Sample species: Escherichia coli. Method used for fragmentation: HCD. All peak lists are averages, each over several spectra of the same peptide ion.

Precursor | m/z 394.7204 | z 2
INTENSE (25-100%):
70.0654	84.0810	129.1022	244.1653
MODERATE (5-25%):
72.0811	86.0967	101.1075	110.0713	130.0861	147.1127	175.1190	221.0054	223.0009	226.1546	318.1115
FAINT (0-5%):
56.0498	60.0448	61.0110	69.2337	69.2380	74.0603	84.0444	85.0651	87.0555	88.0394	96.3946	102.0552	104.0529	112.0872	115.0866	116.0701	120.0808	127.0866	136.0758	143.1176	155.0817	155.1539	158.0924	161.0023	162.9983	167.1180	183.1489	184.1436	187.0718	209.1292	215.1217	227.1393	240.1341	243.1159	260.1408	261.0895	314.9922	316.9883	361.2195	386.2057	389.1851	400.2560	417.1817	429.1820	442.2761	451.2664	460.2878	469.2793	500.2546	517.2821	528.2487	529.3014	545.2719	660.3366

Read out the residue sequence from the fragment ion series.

The 2+ precursor at m/z 394.7204 corresponds to a neutral mass of 787.426 Da.

Reading the y ions from the C-terminus, with water plus a proton (19.018) as the start:
y1 147.1127: +128.0949 = K
y2 244.1653: +97.0526 = P
y ion 400.2560: +156.0907 = perhaps R, or G + V (order unknown)
y ion 529.3014: +129.0454 = E
y ion 660.3366: +131.0352 = M
Last y -> MH+ (whole peptide): 128.10 = K

Here is the b series, read from the N-terminus and starting from a proton (1.007):
b2 260.1408: +259.1335 = perhaps K + M (order unknown)
b3 389.1851: +129.0443 = E
b ion 545.2719: +156.0868 = perhaps R, or G + V (order unknown)
Step from the last b ion to MH+ less water: 225.15 = perhaps K + P (order unknown)

Combined: KME<gap 156.0868>PK. These steps give only the mass of each gap.

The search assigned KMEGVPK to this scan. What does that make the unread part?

Gap 156.0868 -> GV (156.090)
The peptide's calculated mass is 787.426 Da.

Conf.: very strong
Fragment assignments: 147.1127 is y1; 244.1653 is y2; 400.2560 is y4; 529.3014 is y5; 660.3366 is y6; 260.1408 is b2; 389.1851 is b3; 545.2719 is b5; 129.1022 is y1-H2O; 130.0861 is y1-NH3; 226.1546 is y2-H2O; 227.1393 is y2-NH3; 243.1159 is b2-NH3; 429.1820 is b4-NH3; 528.2487 is b5-NH3; 101.1075 is a1; 517.2821 is a5; 386.2057 is precursor-NH3(2+); 318.1115 is internal MEG; 417.1817 is internal MEGV; 70.0654 is imm(P); 72.0811 is imm(V); 84.0444 is imm(E-H2O); 84.0810 is imm(K-NH3); 102.0552 is imm(E); 104.0529 is imm(M)